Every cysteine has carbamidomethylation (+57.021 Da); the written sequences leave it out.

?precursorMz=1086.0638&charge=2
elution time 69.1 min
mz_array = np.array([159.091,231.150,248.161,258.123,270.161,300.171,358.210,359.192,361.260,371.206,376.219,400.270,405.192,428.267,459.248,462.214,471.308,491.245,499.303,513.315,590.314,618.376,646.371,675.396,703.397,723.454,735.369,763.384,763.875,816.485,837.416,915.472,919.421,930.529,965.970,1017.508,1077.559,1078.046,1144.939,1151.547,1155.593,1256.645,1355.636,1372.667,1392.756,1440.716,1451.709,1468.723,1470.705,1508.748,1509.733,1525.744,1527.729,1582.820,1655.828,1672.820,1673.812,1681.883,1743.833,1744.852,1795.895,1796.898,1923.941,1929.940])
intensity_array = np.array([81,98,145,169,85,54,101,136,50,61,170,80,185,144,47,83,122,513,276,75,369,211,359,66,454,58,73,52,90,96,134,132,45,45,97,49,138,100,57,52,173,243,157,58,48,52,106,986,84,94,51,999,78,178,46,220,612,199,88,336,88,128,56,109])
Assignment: KIWAFGPDTN[Ammonia-loss]GANLLVDQTK
P(correct): 65%
Other possibilities: KIWAFGPDTNGAN[Ammonia-loss]LLVDQTK (5%); another sequence or form (30%)
Fragment ions (top candidate):
ion	m/z
imm W	159.091
y2	248.161
internal WA	258.123
internal IW	300.171
y3-H2O	358.210
y3-NH3	359.192
internal IWA	371.206
y3	376.219
a3	400.270
internal WAF	405.192
b3	428.267
internal WAFG	462.214
a4	471.308
y4	491.245
b4	499.303
y5	590.314
a5	618.376
b5	646.371
a6	675.396
b6	703.397
y15++	763.384
y7	816.485
b8	915.472
y8	930.529
precursor-NH3++	1077.559
y11	1155.593
y12	1256.645
b13	1355.636
b14-NH3	1451.709
b14	1468.723
y15	1525.744
y16	1672.820
y17	1743.833
b17	1795.895
b17 M+1	1796.898
b18	1923.941
y18	1929.940

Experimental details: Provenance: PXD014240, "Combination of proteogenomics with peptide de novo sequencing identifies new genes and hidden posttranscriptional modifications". The analysed material came from Sordaria macrospora. Digest: trypsin.